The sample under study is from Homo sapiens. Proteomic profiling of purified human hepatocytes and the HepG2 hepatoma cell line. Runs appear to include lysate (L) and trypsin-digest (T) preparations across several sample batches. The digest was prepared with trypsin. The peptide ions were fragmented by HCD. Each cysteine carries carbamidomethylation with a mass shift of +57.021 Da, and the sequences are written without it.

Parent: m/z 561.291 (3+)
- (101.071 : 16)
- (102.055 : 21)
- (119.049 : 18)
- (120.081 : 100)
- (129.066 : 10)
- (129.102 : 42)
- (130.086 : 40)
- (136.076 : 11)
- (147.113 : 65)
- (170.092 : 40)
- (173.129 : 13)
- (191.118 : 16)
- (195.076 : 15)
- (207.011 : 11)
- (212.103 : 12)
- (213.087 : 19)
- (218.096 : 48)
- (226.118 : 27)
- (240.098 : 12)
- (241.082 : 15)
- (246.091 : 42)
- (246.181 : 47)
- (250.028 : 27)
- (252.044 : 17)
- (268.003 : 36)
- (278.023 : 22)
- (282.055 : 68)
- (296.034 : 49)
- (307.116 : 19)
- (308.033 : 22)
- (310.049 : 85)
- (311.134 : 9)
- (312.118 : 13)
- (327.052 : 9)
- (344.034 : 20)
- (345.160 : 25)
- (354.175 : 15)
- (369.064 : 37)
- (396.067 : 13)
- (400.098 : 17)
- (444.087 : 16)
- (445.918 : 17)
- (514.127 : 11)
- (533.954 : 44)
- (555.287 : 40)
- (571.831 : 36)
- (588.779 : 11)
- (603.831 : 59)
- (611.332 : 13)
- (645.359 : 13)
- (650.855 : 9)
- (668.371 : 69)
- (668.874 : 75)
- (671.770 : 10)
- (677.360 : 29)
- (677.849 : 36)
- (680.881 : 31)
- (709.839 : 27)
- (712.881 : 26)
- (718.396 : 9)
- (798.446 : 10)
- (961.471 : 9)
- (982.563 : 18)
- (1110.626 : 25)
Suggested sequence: QEAFSIRM[Oxidation]SQLEVK (confidence 0.90)
PTMs: oxidation on M8
Elemental formula: C72H120N20O24S
Explained intensity: 37%
Bonds covered: 5 of 13
Source protein: Desmoplakin (DSP, P15924)
Position in protein: 309-322
Ion assignments:
101.071  a1
102.055  Imm-E
120.081  Imm-F
129.102  y1-H2O
130.086  y1-NH3
147.113  y1
240.098  b2-H2O
241.082  b2-NH3
246.181  y2
311.134  b3-H2O
312.118  b3-NH3
555.287  p-H2O³⁺
571.831  y10-CH4SO²⁺
588.779  b10-H2O²⁺
603.831  y10²⁺
645.359  y11-CH4SO²⁺
677.360  y11²⁺
680.881  y12-CH4SO²⁺
709.839  b12-H2O²⁺
712.881  y12²⁺